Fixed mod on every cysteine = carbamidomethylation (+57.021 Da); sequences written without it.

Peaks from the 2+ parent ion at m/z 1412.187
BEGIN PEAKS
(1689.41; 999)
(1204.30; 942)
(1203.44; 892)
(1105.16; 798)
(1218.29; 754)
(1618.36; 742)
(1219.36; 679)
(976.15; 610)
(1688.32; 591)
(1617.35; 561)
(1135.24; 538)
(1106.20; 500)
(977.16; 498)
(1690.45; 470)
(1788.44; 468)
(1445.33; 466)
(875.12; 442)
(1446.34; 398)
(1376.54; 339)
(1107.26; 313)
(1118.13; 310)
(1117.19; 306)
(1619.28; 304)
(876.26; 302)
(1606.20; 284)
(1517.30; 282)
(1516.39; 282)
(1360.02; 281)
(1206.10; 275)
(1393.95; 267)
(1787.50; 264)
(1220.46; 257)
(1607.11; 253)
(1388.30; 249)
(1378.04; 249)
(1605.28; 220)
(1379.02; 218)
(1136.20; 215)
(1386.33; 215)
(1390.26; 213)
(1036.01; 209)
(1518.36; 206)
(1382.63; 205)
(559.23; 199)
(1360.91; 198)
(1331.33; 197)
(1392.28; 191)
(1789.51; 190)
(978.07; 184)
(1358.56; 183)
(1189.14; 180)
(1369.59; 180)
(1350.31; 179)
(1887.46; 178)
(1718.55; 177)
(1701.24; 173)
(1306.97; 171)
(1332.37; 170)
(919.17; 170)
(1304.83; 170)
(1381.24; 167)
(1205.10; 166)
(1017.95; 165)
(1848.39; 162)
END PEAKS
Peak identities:
m/z 559.23: y5+
m/z 875.12: y8+ +STQ
m/z 976.15: y9+ +T
m/z 1105.16: y10+ +E
m/z 1218.29: y11+ +L
m/z 1331.33: y12+ +I
m/z 1445.33: y13+ +N
m/z 1516.39: y14+ +A
m/z 1617.35: y15+ +T
m/z 1787.50: y17+ +VA
m/z 1204.30: y24++
m/z 1036.01: b11+
m/z 1135.24: b12+ +V
m/z 1206.10: b13+ +A
m/z 1605.28: b17+
m/z 1718.55: b18+ +L
m/z 919.17: b10-H2O+
m/z 1017.95: b11-H2O+
m/z 1117.19: b12-H2O+
m/z 1350.31: a15+
m/z 876.26: y8+ 13C
m/z 1106.20: y10+ 13C
m/z 1136.20: b12+ 13C
m/z 1219.36: y11+ 13C
m/z 1332.37: y12+ 13C
m/z 1446.34: y13+ 13C
m/z 1517.30: y14+ 13C
Best match: TDAEGGFGSDVVATANILETSTQVIDGR [90%]
Modified residues: none | Calculated mass: 2822.3570 Da | Backbone bonds with an ion: 12 of 27 | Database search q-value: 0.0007 | Precursor neutral mass: 2822.359 Da | Order not fixed by the main ion series: T1-E4, G5-V11, S21-Q23, V24-R28

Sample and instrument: Digest: trypsin. The peptide ions were fragmented by CID. Fragment masses are of low resolution, good to about 0.5 m/z.